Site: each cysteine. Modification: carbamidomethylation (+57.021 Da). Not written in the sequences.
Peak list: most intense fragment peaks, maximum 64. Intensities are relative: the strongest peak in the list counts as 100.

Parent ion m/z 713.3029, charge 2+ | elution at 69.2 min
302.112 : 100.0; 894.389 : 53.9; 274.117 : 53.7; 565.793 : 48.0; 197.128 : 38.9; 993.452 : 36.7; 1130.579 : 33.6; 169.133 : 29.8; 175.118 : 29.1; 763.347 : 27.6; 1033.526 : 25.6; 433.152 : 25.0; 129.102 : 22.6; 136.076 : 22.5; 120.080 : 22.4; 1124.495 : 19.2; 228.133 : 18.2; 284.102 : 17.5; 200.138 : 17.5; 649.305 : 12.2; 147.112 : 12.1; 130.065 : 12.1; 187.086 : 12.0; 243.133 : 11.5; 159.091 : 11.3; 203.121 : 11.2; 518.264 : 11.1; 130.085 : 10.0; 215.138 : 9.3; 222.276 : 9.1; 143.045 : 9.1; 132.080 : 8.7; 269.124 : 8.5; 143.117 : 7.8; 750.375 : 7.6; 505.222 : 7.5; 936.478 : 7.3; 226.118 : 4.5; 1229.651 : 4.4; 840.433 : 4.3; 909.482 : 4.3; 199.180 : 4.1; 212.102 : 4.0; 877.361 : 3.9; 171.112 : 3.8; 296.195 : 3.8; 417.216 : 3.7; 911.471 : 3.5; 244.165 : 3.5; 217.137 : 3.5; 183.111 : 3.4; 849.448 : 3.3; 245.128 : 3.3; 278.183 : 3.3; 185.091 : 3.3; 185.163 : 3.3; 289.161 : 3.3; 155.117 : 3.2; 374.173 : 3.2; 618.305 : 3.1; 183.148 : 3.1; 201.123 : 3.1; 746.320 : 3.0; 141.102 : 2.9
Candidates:
1) DWMVMNMTQNR (0.99)
Modifications: none
Share of listed intensity explained: 45%
Bond coverage: 9 of 10
From protein: Dedicator of cytokinesis protein 5 (Dock5, B2RY04)
Residues: 1005-1015
Species: Mus musculus
Order taken from the database: D1-W2
Marked peaks:
302.11	b2
894.39	y7
274.12	a2
993.45	y8
175.12	y1
763.35	y6
433.15	b3
1124.50	y9
284.10	b2-H2O
649.31	y5
159.09	Imm-W
518.26	y4
877.36	y7-NH3
417.22	y3
289.16	y2
746.32	y6-NH3

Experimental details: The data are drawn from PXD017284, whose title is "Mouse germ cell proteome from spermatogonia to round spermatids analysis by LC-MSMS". The material is from Mus musculus. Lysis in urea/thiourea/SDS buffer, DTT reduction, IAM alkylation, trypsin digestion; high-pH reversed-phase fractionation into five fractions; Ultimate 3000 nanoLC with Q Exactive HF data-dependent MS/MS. Sample conditions: material: male germ cells; fraction: fraction 3. Digestion enzyme: trypsin. Setup: Q Exactive HF, HCD.